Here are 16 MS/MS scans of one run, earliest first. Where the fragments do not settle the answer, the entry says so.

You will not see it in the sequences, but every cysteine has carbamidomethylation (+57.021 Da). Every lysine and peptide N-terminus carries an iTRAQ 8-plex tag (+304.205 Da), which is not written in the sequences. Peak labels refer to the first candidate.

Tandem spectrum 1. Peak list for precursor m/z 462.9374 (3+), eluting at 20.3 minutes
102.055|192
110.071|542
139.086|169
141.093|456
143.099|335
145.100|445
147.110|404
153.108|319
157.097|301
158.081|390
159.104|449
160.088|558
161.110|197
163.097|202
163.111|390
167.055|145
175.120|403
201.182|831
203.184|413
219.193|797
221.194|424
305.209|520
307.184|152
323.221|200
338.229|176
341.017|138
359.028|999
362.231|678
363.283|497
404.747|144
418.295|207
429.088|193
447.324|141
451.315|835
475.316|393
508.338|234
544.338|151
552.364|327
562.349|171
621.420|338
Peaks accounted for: y1 +K = 451.32; y2 +T = 552.36; b1 +G = 362.23; b2 +L = 475.32; b3 +S = 562.35; b3-H2O = 544.34; a2 = 447.32; immonium E = 102.06; cleaved tag = 305.21
Candidate: GLSSGETK
Conf.: 0.75
Also possible: -
Measured neutral mass: 1385.790 Da

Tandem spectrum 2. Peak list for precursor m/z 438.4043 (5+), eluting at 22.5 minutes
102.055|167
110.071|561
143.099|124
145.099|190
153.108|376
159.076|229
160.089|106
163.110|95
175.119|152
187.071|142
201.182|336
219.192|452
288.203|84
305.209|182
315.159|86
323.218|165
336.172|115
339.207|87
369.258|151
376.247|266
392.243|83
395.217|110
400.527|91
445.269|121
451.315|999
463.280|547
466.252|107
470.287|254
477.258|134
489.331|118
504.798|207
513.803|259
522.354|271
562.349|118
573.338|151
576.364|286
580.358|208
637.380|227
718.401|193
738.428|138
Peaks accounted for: y1 +R = 175.12; b2 +GD = 477.26; b4++ +HG = 336.17; b8+++ = 400.53; immonium E = 102.06; immonium H = 110.07
Candidate: GDHGYHLDAEM(+15.99)QAHMR
Conf.: 0.60
Also possible: GDHGYHLDAEMQAHM(+15.99)R, 0.25
Protein match: Endoplasmic reticulum transmembrane protein (C7M84_006418, A0A423TF23) | Residues: 83-98 | Measured neutral mass: 2186.985 Da

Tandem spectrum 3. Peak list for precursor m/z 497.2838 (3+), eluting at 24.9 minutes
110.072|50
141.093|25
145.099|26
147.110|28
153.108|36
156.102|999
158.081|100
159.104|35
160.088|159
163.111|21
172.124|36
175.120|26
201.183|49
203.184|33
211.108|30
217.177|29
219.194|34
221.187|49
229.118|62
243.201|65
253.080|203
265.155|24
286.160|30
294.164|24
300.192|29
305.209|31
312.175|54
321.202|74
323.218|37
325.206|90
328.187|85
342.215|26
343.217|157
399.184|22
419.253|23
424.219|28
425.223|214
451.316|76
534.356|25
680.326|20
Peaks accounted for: y1 +K = 451.32; b1 +N = 419.25; b3 +CT = 680.33; y2-CH4SO = 534.36
Candidate: NCTVIM(+15.99)K
Conf.: 0.90
Also possible: -
Calculated monoisotopic mass: 1488.8254 Da | Precursor error: +2.8 ppm | Protein match: Xylose isomerase (C7M84_007987, A0A3R7PJ76) | Residues: 587-593 | Measured neutral mass: 1488.830 Da | Stretches of unproven order: C2-T3, V4-M6

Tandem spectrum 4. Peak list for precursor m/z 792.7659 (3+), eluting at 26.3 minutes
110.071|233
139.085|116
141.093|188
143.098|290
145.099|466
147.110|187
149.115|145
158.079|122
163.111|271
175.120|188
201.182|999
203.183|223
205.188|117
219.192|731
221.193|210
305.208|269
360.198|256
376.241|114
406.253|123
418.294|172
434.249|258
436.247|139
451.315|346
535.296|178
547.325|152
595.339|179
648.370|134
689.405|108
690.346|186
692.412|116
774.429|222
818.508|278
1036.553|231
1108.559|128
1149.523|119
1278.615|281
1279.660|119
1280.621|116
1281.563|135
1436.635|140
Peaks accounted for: y1 +K = 451.32; y4 +PNR = 818.51; y7++ +FSH = 595.34; b1 +T = 406.25; b2 +E = 535.30; b3 +L = 648.37; immonium H = 110.07; cleaved tag = 305.21
Candidate: TELTVSHDFSHPNRK
Conf.: 0.90
Also possible: -
Calculated monoisotopic mass: 2375.2807 Da | Precursor error: -2.0 ppm | Measured neutral mass: 2375.276 Da | Stretches of unproven order: T4-D8, F9-H11, P12-R14

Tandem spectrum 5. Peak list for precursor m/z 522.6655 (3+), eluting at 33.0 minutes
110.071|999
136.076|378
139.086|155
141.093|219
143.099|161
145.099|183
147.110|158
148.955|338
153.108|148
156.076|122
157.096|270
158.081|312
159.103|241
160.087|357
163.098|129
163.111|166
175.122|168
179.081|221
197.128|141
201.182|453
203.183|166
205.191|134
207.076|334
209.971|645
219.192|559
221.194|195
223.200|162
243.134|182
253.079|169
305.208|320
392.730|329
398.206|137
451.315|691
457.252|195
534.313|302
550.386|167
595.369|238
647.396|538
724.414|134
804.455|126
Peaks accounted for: y1 +K = 451.32; y2 +V = 550.39; b5 = 804.46
Candidate: GQSVQVLVK
Conf.: 0.45
Also possible: -
Measured neutral mass: 1564.975 Da

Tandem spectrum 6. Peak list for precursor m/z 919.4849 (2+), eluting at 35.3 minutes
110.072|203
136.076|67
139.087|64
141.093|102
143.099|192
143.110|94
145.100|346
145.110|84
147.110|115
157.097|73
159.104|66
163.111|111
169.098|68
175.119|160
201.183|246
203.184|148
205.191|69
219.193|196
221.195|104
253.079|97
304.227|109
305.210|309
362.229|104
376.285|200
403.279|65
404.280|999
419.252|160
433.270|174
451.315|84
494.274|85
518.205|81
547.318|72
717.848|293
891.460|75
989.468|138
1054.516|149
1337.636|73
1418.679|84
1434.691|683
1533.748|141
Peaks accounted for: y1 +R = 175.12; y5 = 547.32; y8 +SQE = 891.46; y9 +Y = 1054.52; y12 +PAD = 1337.64; y13 +P = 1434.69; y13++ = 717.85; b1 +V = 404.28; a1 = 376.29; int(PA) = 169.10; immonium Y = 136.08
Candidate: VPPADYSQEITGTR
Conf.: 0.90
Also possible: -
Calculated monoisotopic mass: 1836.9524 Da | Precursor error: +1.5 ppm | Protein match: Dihydrolipoyllysine-residue succinyltransferase component of 2-oxoglutarate dehydrogenase complex, mitochondrial (C7M84_002578, A0A3R7MC33) | Residues: 182-195 | Measured neutral mass: 1836.955 Da | Stretches of unproven order: P3-D5, S7-E9, I10-T13

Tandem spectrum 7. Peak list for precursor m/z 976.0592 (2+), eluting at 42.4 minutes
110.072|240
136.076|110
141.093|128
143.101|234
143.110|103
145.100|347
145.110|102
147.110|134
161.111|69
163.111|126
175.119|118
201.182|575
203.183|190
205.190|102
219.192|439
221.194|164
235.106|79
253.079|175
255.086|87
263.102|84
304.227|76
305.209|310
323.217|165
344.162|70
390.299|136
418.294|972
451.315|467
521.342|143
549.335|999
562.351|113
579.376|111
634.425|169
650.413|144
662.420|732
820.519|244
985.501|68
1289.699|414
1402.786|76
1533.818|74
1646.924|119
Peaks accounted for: y1 +K = 451.32; y2 +Q = 579.38; y3 +A = 650.41; y5 +GL = 820.52; y9 = 1289.70; y10 +L = 1402.79; y11 +M = 1533.82; b1 +L = 418.29; b2 +M = 549.34; b3 +L = 662.42; y2-NH3 = 562.35; a1 = 390.30; a2 = 521.34; a3 = 634.43
Candidate: LMLPQEDGLAQK
Conf.: 0.99
Also possible: -
Calculated monoisotopic mass: 1950.1070 Da | Precursor error: -1.6 ppm | Protein match: Putative basement membrane-specific heparan sulfate proteoglycan core protein isoform X11 (C7M84_005268, A0A3R7SUV3) | Residues: 2233-2244 | Measured neutral mass: 1950.104 Da | Stretches of unproven order: P4-D7, G8-L9

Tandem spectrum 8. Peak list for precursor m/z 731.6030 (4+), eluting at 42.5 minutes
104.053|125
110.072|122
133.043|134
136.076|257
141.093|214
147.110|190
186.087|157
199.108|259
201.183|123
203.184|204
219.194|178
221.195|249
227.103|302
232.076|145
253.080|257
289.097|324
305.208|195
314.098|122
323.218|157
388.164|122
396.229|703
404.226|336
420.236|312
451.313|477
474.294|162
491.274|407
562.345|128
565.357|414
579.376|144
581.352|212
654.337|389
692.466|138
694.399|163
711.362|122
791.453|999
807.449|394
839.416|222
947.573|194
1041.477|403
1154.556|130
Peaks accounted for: y1 +K = 451.31; y3 +GG = 565.36; y4 +E = 694.40; y5 +P = 791.45; y5++ = 396.23; b1 +D = 420.24; b2 +A = 491.27; b3 +Y = 654.34; b4 +G = 711.36; b5 +Q = 839.42; b7 +SD = 1041.48; b8 +I = 1154.56; int(GQ) = 186.09; int(PE-CO) = 199.11; int(PE) = 227.10; int(CA) = 232.08; int(CAG) = 289.10; int(CAGV) = 388.16; immonium M = 104.05; immonium C(cam) = 133.04; immonium Y = 136.08; cleaved tag = 305.21
Candidate: DAYGQSDIEDSM(+15.99)ICAGVPEGGK
Conf.: 0.99
Also possible: -
Calculated monoisotopic mass: 2922.3837 Da | Precursor error: -0.3 ppm | Measured neutral mass: 2922.383 Da | Stretches of unproven order: S6-D7, E9-V17

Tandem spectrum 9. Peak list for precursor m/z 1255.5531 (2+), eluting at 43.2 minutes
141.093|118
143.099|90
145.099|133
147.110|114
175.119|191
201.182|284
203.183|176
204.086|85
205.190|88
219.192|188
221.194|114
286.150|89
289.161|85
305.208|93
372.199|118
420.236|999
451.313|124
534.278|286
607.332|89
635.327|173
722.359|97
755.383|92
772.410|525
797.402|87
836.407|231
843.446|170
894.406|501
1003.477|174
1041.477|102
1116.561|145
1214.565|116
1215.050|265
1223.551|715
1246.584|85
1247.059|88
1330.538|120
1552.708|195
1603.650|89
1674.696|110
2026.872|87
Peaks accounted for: y1 +R = 175.12; y2 +N = 289.16; y7 = 836.41; b1 +D = 420.24; b2 +N = 534.28; b3 +T = 635.33; b4 +S = 722.36; b6 +GD = 894.41; b7 +F = 1041.48; b9 +CE = 1330.54; b11 +LC = 1603.65; b12 +A = 1674.70; y3-CH4SO = 372.20; y7-CH4SO = 772.41; y8-CH4SO = 843.45; y9-CH4SO = 1003.48; y10-CH4SO = 1116.56; y18-CH4SO = 2026.87; a3 = 607.33; p-CH4SO++ = 1223.55; p-NH3++ = 1247.06
Candidate: DNTSGDFCELCAPGFVM(+15.99)NR
Conf.: 0.98
Also possible: -
Calculated monoisotopic mass: 2509.0979 Da | Precursor error: -2.5 ppm | Protein match: Putative basement membrane-specific heparan sulfate proteoglycan core protein isoform X11 (C7M84_005268, A0A3R7SUV3) | Residues: 257-275 | Measured neutral mass: 2509.092 Da | Stretches of unproven order: G5-D6, C8-E9, L10-C11, P13-M17

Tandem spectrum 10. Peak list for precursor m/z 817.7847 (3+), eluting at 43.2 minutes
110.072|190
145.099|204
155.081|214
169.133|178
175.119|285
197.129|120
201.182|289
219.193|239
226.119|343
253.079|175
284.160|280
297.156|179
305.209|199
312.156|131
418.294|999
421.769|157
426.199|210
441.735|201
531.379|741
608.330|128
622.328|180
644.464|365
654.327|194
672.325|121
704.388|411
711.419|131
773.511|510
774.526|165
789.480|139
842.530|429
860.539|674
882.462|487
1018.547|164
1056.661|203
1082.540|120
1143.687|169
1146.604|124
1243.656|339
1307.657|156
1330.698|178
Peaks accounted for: -
Candidate: not identified
Measured neutral mass: 2450.332 Da

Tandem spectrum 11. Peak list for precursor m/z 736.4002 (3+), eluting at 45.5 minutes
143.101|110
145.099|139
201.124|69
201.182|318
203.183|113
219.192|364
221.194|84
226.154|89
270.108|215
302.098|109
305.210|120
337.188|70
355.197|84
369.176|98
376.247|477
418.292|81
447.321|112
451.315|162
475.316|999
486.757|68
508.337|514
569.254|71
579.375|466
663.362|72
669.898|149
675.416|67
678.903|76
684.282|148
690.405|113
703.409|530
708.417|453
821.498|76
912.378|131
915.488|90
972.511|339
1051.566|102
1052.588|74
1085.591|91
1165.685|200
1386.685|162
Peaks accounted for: y1 +K = 451.32; y2 +G = 508.34; y3 +A = 579.38; y4 +E = 708.42; y5 +I = 821.50; b1 +A = 376.25; b2 +V = 475.32; b4 +PM = 703.41; b6 +PD = 915.49; b7 +G = 972.51; b8 +L = 1085.59; b11 +ADD = 1386.69; y4-H2O = 690.41; a2 = 447.32; a4 = 675.42; int(PDG) = 270.11; int(ADD) = 302.10; int(PDGLAD) = 569.25; cleaved tag = 305.21
Candidate: AVPMPDGLADDIEAGK
Conf.: 0.99
Also possible: -
Calculated monoisotopic mass: 2206.1765 Da | Precursor error: +1.0 ppm | Measured neutral mass: 2206.179 Da | Stretches of unproven order: P3-M4, P5-D6, A9-D11

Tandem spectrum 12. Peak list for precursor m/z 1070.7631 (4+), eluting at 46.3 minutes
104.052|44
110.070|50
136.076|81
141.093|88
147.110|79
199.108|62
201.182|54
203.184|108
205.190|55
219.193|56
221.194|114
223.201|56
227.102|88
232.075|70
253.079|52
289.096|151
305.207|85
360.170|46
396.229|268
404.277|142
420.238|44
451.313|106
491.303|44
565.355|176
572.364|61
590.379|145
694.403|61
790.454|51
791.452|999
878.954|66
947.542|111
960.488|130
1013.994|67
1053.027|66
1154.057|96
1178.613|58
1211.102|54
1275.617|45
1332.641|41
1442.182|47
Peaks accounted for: y1 +K = 451.31; y3 +GG = 565.36; y4 +E = 694.40; y5 +P = 791.45; y5++ = 396.23; y7 +GV = 947.54; y9 +CA = 1178.61; b1 +V = 404.28; b2 +S = 491.30; b3 +V = 590.38; b3-H2O = 572.36; int(PE-CO) = 199.11; int(PE) = 227.10; int(CA) = 232.08; int(CAG) = 289.10; immonium M = 104.05; immonium Y = 136.08
Candidate: VSVPIVSDDECRDAYGQSDIEDSM(+15.99)ICAGVPEGGK
Conf.: 0.90
Also possible: -
Calculated monoisotopic mass: 4279.0180 Da | Precursor error: +1.2 ppm | Measured neutral mass: 4279.023 Da | Stretches of unproven order: P4-I25, C26-A27, G28-V29

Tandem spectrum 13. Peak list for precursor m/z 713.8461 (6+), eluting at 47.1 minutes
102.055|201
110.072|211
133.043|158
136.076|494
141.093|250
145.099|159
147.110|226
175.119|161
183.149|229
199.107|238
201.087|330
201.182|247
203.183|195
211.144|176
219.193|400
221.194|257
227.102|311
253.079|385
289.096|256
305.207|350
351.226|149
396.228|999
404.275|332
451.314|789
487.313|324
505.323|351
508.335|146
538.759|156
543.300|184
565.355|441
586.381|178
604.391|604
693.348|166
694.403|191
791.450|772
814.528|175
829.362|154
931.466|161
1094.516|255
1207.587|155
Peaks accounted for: y1 +K = 451.31; y2 +G = 508.34; y3 +G = 565.36; y4 +E = 694.40; y5 +P = 791.45; y5++ = 396.23; b1 +V = 404.28; b2 +T = 505.32; b3 +V = 604.39; b5 +PI = 814.53; b14++ = 931.47; b2-H2O = 487.31; b3-H2O = 586.38; int(PI-CO) = 183.15; int(PE-CO) = 199.11; int(PI) = 211.14; int(PE) = 227.10; int(CAG) = 289.10; immonium E = 102.06; immonium C(cam) = 133.04; immonium Y = 136.08; cleaved tag = 305.21
Candidate: VTVPIVSDDECRDAYGQSDIEDSMICAGVPEGGK
Conf.: 0.90
Also possible: -
Calculated monoisotopic mass: 4277.0388 Da | Precursor error: -1.4 ppm | Measured neutral mass: 4277.033 Da | Stretches of unproven order: P4-I5, V6-A14, Y15-V29

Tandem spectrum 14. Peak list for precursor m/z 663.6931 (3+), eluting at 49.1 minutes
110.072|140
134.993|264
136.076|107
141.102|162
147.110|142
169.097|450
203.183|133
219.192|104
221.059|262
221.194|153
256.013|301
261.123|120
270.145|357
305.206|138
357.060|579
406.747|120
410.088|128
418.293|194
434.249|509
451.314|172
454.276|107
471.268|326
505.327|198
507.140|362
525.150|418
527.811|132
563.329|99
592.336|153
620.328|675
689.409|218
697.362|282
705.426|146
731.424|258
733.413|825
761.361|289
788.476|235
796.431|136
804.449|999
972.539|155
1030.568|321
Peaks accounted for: y7 = 761.36; b1 +L = 418.29; b2 +S = 505.33; b4 +PE = 731.42; b7 +LAD = 1030.57; y4-CH4SO = 454.28; y7-CH4SO = 697.36; y8-CH4SO = 796.43
Candidate: LSPELADVVGADVM(+15.99)PR
Conf.: 0.90
Also possible: -
Calculated monoisotopic mass: 1988.0555 Da | Precursor error: +1.0 ppm | Protein match: Activation factor subunit spp27 (C7M84_007448, A0A423TC50) | Residues: 146-161 | Measured neutral mass: 1988.057 Da | Stretches of unproven order: P3-E4, L5-D7, G10-R16

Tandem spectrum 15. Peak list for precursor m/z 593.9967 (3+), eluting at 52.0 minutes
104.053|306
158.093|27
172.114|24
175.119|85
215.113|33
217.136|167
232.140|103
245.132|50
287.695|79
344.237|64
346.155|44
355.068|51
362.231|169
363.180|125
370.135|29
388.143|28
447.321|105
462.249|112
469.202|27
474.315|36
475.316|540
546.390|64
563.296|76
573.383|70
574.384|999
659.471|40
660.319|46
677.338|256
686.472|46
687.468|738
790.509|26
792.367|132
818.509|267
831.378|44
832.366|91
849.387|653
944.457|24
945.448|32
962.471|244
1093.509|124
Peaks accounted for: y1 +R = 175.12; y2 +G = 232.14; y3 +M = 363.18; y4 +V = 462.25; y5 +T = 563.30; y6 +N = 677.34; y7 +D = 792.37; y8 +G = 849.39; y9 +I = 962.47; y10 +M = 1093.51; b1 +G = 362.23; b2 +I = 475.32; b3 +V = 574.38; b4 +I = 687.47; b5 +M = 818.51; y1-NH3 = 158.09; y2-NH3 = 215.11; y3-NH3 = 346.16; y8-H2O = 831.38; y8-NH3 = 832.37; y9-H2O = 944.46; y9-NH3 = 945.45; a2 = 447.32; a3 = 546.39; a4 = 659.47; int(IM-CO) = 217.14; int(IM) = 245.13; int(GDNT) = 388.14; immonium M = 104.05
Candidate: GIVIMIGDNTVMGR
Conf.: 0.99
Also possible: -
Calculated monoisotopic mass: 1778.9690 Da | Precursor error: -0.4 ppm | Measured neutral mass: 1778.968 Da | Stretches of unproven order: none

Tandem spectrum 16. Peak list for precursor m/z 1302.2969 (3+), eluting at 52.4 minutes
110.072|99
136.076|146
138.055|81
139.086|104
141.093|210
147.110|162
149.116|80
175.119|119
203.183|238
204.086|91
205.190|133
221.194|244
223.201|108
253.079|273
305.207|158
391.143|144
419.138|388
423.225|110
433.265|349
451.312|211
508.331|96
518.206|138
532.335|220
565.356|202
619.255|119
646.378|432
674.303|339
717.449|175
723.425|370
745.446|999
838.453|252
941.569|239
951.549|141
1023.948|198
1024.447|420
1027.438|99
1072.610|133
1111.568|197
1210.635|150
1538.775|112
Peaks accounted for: y1 +K = 451.31; y2 +G = 508.33; y3 +G = 565.36; y5 +GT = 723.43; y6 +D = 838.45; y7 +I = 951.55; y8 +C = 1111.57; y9 +V = 1210.64; y13 = 1538.78; b1 +Q = 433.27; b2 +V = 532.34; b3 +N = 646.38; b4 +V = 745.45; b6 +PV = 941.57; b7 +M = 1072.61; a4 = 717.45; immonium Y = 136.08
Candidate: QVNVPVMTNADCDSVYGIVGDGVVCIDGTGGK
Conf.: 0.90
Also possible: -
Calculated monoisotopic mass: 3903.9266 Da | Precursor error: -14.8 ppm | Protein match: Chymotrypsin BI (Q00871) | Residues: 185-216 | Measured neutral mass: 3903.869 Da | Stretches of unproven order: P5-V6, T8-V19, G20-V23, G28-T29

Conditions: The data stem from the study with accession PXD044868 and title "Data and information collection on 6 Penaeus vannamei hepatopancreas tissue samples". Sampled organism(s): Penaeus vannamei. Sample details: material: hepatopancreas; treatment: white spot syndrome virus infection; time: 12 h post infection. Peptides were produced with trypsin as the protease. The measurements were made on Q Exactive HF.